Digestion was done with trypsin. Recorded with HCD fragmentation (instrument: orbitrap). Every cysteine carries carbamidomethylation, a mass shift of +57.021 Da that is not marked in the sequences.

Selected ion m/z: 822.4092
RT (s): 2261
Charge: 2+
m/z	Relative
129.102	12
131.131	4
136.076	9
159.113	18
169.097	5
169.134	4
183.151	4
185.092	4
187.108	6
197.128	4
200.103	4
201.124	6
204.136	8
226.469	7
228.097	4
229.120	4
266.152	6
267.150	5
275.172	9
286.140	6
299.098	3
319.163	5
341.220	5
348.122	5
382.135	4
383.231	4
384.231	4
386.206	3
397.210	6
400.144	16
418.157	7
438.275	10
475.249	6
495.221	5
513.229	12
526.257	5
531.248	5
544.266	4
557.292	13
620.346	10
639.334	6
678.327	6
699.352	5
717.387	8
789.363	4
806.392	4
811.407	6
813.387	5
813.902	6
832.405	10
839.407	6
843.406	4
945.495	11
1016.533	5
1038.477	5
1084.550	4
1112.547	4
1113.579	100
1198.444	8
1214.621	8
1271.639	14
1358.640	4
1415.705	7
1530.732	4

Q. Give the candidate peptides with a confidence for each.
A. IDGSGTPALDELAEAGK, 99%

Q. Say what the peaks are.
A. 129.102 y1-H2O; 169.097 internal PA; 187.108 y2-NH3; 201.124 a2; 204.136 y2; 229.120 b2; 275.172 y3; 286.140 b3; 383.231 internal TPAL; 386.206 y4-H2O; 397.210 internal PALD; 475.249 y5; 513.229 b6-H2O; 531.248 b6; 557.292 y11++; 639.334 internal PALDEL; 699.352 y15-H2O++; 717.387 y7; 813.902 p-NH3++; 832.405 y8; 945.495 y9; 1016.533 y10; 1038.477 b11-H2O; 1113.579 y11; 1214.621 y12; 1271.639 y13; 1415.705 y15; 1530.732 y16

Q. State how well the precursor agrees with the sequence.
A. Since the calculated m/z is 822.4098, the error works out to -0.7 ppm.